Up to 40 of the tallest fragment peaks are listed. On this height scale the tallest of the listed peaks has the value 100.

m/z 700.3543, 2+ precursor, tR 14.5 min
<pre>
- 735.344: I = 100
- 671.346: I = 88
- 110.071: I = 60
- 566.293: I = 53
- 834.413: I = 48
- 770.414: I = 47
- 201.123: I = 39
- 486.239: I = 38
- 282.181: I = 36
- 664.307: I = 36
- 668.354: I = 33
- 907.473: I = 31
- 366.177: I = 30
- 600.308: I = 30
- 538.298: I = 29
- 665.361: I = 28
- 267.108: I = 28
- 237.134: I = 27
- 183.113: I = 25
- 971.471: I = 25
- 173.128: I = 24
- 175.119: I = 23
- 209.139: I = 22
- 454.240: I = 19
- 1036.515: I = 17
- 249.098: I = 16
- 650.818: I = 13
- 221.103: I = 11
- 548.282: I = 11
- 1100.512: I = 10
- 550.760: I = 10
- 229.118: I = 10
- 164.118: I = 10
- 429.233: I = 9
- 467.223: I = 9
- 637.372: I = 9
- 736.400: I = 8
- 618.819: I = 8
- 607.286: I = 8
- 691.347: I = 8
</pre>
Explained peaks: y1+ 175.12; y5+ 607.29; y6+ 664.31; y7+ 735.34; y8+ 834.41; y9+ 971.47; y9++ 486.24; y10+ 1100.51; y10++ 550.76; y12++ 650.82; b2+ 201.12; b4+ 429.23; b5+ 566.29; b6+ 665.36; b7+ 736.40; y6-CH4SO+ 600.31; y7-CH4SO+ 671.35; y8-CH4SO+ 770.41; y9-CH4SO+ 907.47; y9-CH4SO++ 454.24; y10-CH4SO+ 1036.52; y12-CH4SO++ 618.82; b2-H2O+ 183.11; b3-H2O+ 282.18; b5-H2O+ 548.28; a2+ 173.13; a5+ 538.30; precursor-CH4SO++ 668.35; precursor-H2O++ 691.35; int HV-CO 209.14; int VE 229.12; int HV 237.13; int EH-H2O 249.10; int EH 267.11; int VEH 366.18; int TVEH 467.22; imm H 110.07
Rank 1: VTVEHVAGGVM(+15.99)ER, secure
PTMs: oxidation on M11 | Calculated mass: 1398.6925 Da | Precursor mass error: +1.1 ppm | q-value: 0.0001 | Protein match: Membrane-associated protease 1 (RIL182_02785, C7GEE9) | Protein's organism: Roseburia intestinalis | Precursor neutral mass: 1398.694 Da | Stretches of unproven order: G9-E12

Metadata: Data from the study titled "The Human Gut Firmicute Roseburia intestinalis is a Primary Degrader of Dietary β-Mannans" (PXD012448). organism=Roseburia intestinalis L1-82. Sample details: strain: L1-82; genome: PRJNA30005; medium: YCFA with 0.5% glucose; time: mid-exponential phase. The proteins were cleaved with trypsin. Spectra were recorded on Q Exactive using HCD fragmentation.